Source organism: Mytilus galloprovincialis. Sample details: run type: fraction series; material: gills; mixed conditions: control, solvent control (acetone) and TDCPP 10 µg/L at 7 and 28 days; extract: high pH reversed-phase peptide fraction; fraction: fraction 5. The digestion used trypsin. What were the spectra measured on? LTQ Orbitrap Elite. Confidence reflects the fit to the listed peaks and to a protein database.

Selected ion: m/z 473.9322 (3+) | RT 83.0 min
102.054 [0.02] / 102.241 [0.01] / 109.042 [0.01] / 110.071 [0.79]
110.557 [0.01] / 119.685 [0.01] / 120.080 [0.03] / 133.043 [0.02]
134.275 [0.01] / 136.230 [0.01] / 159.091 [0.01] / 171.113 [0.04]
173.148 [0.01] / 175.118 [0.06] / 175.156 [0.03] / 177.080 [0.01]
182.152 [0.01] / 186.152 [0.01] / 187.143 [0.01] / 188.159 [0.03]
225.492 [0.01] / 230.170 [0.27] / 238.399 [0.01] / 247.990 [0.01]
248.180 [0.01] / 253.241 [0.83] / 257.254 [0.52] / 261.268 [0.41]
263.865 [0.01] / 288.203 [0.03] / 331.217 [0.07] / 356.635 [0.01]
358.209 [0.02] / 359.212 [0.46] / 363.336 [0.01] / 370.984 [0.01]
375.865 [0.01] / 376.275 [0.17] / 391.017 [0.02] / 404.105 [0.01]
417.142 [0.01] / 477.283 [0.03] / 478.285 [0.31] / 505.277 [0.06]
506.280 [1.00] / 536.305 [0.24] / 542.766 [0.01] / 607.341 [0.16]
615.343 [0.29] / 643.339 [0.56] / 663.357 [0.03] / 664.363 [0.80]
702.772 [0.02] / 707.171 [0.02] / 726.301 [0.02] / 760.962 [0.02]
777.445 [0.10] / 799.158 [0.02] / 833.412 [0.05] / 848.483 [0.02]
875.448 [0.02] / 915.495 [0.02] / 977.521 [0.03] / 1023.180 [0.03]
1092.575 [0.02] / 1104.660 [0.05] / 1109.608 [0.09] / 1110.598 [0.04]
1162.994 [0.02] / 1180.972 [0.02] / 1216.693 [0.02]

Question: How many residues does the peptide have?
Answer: 8 residues.

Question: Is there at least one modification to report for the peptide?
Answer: Yes. Modification(s): a TMT 6/10/11-plex tag on the N-terminus, carbamidomethylation on C7 and a TMT 6/10/11-plex tag on K8.

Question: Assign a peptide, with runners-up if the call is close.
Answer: [TMT6plex]-EFHIGAC[Carbamidomethyl]K[TMT6plex] [99%]

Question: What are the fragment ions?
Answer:
102.054,E immonium
110.071,H immonium
120.080,F immonium
133.043,C(cam) immonium
171.113,IG internal
230.170,tag ion
331.217,a1
359.212,b1
376.275,y1
478.285,a2
506.280,b2
536.305,y2
607.341,y3
615.343,a3
643.339,b3
664.363,y4
777.445,y5